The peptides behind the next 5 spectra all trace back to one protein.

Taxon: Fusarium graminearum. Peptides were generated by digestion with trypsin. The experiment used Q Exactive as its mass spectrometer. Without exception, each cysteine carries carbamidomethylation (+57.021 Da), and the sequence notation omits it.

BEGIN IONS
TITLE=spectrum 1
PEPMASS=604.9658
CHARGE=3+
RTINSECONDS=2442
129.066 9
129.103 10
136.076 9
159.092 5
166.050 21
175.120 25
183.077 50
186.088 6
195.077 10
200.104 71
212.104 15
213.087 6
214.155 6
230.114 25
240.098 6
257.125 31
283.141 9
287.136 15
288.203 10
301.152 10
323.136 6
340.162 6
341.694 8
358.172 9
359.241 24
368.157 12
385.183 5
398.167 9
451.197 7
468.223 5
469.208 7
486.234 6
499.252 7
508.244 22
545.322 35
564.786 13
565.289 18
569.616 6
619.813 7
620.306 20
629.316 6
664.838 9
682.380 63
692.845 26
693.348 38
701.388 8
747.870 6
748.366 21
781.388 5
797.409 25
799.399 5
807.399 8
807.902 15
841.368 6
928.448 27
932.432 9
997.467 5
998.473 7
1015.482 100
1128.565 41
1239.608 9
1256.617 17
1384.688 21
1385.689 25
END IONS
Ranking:
1. AQTQGAQISMDHWAIR, 99%
Peak assignments: 1015.48 [y8]; 200.10 [b2]; 682.38 [y5]; 183.08 [b2-NH3]; 1128.57 [y9]; 693.35 [y12++ iso1]; 545.32 [y4]; 257.13 [int QGA]; 928.45 [y7]; 692.85 [y12++]; 230.11 [int QT]; 175.12 [y1]; 797.41 [y6]; 1385.69 [y12 iso1]; 359.24 [y3]; 508.24 [y8++]; 1384.69 [y12]; 748.37 [y13-NH3++]; 620.31 [y10-NH3++]; 565.29 [y9++ iso1]; 1256.62 [y10]; 287.14 [int TQG]; 212.10 [int QT-H2O]; 807.90 [y14++ iso1]; 564.79 [y9++]; 288.20 [y2]; 301.15 [b3]; 283.14 [b3-H2O]; 129.07 [int GA]; 1239.61 [y10-NH3]; 358.17 [int QTQ]; 807.40 [y14++]; 341.69 [y5++]; 998.47 [b10-H2O]; 469.21 [b5-NH3]; 619.81 [y10-H2O++]; 340.16 [int QTQ-H2O]; 186.09 [int QG]; 486.23 [b5]; 747.87 [y13-H2O++]; 997.47 [y8-H2O]; 781.39 [b8-NH3]; 468.22 [b5-H2O]; 385.18 [int QGAQ]; 159.09 [Imm-W]

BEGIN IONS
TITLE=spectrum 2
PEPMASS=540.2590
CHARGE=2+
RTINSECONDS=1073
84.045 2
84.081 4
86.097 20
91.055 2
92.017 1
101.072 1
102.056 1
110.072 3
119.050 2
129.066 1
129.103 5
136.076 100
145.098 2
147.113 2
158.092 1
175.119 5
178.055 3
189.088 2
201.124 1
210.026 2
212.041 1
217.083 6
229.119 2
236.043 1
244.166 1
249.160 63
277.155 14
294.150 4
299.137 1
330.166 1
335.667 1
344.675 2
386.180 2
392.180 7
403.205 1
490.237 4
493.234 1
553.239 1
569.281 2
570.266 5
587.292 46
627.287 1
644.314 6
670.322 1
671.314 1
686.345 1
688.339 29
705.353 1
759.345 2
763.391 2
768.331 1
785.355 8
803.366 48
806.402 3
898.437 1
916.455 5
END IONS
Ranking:
1. YLDTPSNNR, 99%
Peak assignments: 136.08 [Imm-Y]; 249.16 [a2]; 803.37 [y7]; 587.29 [y5]; 688.34 [y6]; 86.10 [Imm-L/I]; 277.16 [b2]; 785.36 [y7-H2O]; 392.18 [b3]; 217.08 [int DT]; 570.27 [y5-NH3]; 916.46 [y8]; 175.12 [y1]; 294.15 [y5++]; 490.24 [y4]; 386.18 [y3-NH3]; 189.09 [int DT-CO]; 344.68 [y6++]; 229.12 [int LD]; 569.28 [y5-H2O]; 299.14 [int PSN]; 403.21 [y3]; 201.12 [int LD-CO]; 671.31 [y6-NH3]; 335.67 [y6-H2O++]; 898.44 [y8-H2O]; 670.32 [y6-H2O]; 330.17 [int LDT]; 158.09 [y1-NH3]; 493.23 [b4]

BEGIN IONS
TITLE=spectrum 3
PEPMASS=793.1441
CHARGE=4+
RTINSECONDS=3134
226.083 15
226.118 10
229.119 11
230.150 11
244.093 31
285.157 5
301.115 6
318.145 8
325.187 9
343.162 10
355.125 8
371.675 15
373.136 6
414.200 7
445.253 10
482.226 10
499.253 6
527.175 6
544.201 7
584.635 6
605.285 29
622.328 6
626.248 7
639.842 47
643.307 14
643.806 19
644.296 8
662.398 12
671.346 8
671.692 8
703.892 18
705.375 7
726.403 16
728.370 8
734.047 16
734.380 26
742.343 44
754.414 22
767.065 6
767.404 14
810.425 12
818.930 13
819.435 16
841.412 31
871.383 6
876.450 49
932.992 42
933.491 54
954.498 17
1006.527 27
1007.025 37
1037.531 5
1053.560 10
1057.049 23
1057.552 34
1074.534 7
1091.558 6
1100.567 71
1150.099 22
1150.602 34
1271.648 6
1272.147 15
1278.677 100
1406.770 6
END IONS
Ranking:
1. VDLGNENEVSTFLDETKPQVIVHCAAQR, 99%
Peak assignments: 1278.68 [y11]; 1100.57 [y19++]; 933.49 [y16++ iso1]; 876.45 [y15++]; 639.84 [y11++]; 742.34 [b7]; 932.99 [y16++]; 1007.03 [y17++ iso1]; 1057.55 [y18++ iso1]; 1150.60 [y20++ iso1]; 244.09 [int NE]; 841.41 [y7]; 605.29 [y5]; 1006.53 [y17++]; 734.38 [y19+++ iso1]; 1057.05 [y18++]; 754.41 [y13++]; 1150.10 [y20++]; 703.89 [y12++]; 954.50 [y8]; 819.44 [y14++ iso1]; 734.05 [y19+++]; 371.68 [y6++]; 226.08 [int NE-H2O]; 1272.15 [y22++ iso1]; 767.40 [y20+++ iso1]; 818.93 [y14++]; 810.43 [y14-NH3++]; 229.12 [int DL]; 230.15 [int TK]; 226.12 [int PQ]; 343.16 [int NEV]; 1053.56 [y9]; 445.25 [y4]; 482.23 [b5-NH3]; 325.19 [int PQV]; 355.13 [int ENE-H2O]; 414.20 [int LGNE]; 1271.65 [y22++]; 622.33 [y16+++]; 301.12 [int GNE]; 584.64 [y15+++]; 1406.77 [y12]; 871.38 [b8]; 767.07 [y20+++]; 373.14 [int ENE]; 1091.56 [y19-H2O++]; 499.25 [b5]; 285.16 [int LGN]

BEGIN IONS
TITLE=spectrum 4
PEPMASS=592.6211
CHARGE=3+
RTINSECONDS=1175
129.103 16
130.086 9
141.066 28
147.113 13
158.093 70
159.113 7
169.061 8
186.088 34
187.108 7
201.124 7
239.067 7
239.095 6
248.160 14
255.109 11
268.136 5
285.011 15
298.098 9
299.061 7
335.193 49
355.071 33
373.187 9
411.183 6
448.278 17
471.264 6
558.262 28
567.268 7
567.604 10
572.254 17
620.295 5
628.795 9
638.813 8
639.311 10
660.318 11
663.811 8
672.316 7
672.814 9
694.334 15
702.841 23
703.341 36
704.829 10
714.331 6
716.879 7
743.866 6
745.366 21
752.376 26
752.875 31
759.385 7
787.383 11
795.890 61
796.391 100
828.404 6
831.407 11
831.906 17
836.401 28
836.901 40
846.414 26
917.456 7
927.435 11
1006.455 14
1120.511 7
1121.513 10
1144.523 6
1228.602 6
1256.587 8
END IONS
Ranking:
1. NASVQRPYDCHLSTK, 99%
Peak assignments: 796.39 [y13++ iso1]; 158.09 [a2]; 795.89 [y13++]; 335.19 [y3]; 703.34 [y11++ iso1]; 186.09 [b2]; 752.88 [y12++ iso1]; 752.38 [y12++]; 702.84 [y11++]; 745.37 [y6]; 448.28 [y4]; 831.91 [y14++ iso1]; 129.10 [y1-H2O]; 248.16 [y2]; 147.11 [y1]; 787.38 [y13-NH3++]; 255.11 [b3-H2O]; 831.41 [y14++]; 1121.51 [y9 iso1]; 639.31 [y10++ iso1]; 373.19 [y6++]; 130.09 [y1-NH3]; 298.10 [int CH]; 169.06 [b2-NH3]; 638.81 [y10++]; 201.12 [int LS]; 1120.51 [y9]; 187.11 [int SV]; 159.11 [int SV-CO]; 743.87 [y12-NH3++]; 411.18 [int CHL]

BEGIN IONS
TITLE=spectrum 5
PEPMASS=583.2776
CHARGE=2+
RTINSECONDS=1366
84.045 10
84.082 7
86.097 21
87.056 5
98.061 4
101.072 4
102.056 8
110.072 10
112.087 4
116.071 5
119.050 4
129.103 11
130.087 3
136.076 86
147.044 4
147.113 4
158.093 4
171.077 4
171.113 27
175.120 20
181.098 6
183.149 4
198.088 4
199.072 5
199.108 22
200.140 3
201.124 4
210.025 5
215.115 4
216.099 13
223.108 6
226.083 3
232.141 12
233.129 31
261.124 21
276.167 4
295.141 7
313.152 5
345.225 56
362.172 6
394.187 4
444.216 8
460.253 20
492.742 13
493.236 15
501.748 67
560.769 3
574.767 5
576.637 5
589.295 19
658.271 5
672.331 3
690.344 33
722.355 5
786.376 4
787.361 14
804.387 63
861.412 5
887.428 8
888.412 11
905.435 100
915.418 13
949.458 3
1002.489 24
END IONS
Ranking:
1. YPTNTEDIGR, 99%
Peak assignments: 905.44 [y8]; 136.08 [Imm-Y]; 501.75 [y9++]; 804.39 [y7]; 345.23 [y3]; 690.34 [y6]; 233.13 [a2]; 171.11 [int IG]; 1002.49 [y9]; 199.11 [int PT]; 86.10 [Imm-L/I]; 261.12 [b2]; 175.12 [y1]; 460.25 [y4]; 589.30 [y5]; 493.24 [y9-NH3++]; 787.36 [y7-NH3]; 492.74 [y9-H2O++]; 216.10 [int TN]; 232.14 [y2]; 888.41 [y8-NH3]; 84.05 [Imm-E-H2O]; 102.06 [Imm-E]; 444.22 [y8-H2O++]; 887.43 [y8-H2O]; 295.14 [int PTN-H2O]; 181.10 [int PT-H2O]; 362.17 [b3]; 313.15 [int PTN]; 87.06 [Imm-N]; 658.27 [int PTNTED]; 574.77 [precursor-NH3++]; 158.09 [y1-NH3]; 215.12 [y2-NH3]; 786.38 [y7-H2O]; 394.19 [y7-NH3++]; 112.09 [Imm-R-NH3]; 198.09 [int TN-H2O]; 672.33 [y6-H2O]

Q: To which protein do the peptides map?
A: RmlD-like substrate binding domain-containing protein (FUG_LOCUS104009, A0A2H3G2X5, Gibberella zeae).

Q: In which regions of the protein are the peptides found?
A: VDLGNENEVSTFLDETKPQVIVHCAAQR (46-73), AQTQGAQISMDHWAIR (191-206), YPTNTEDIGR (207-216), YLDTPSNNR (225-233), NASVQRPYDCHLSTK (278-292).

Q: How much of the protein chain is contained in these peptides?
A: The sequence coverage is 78 of 319 residues, equal to 24%.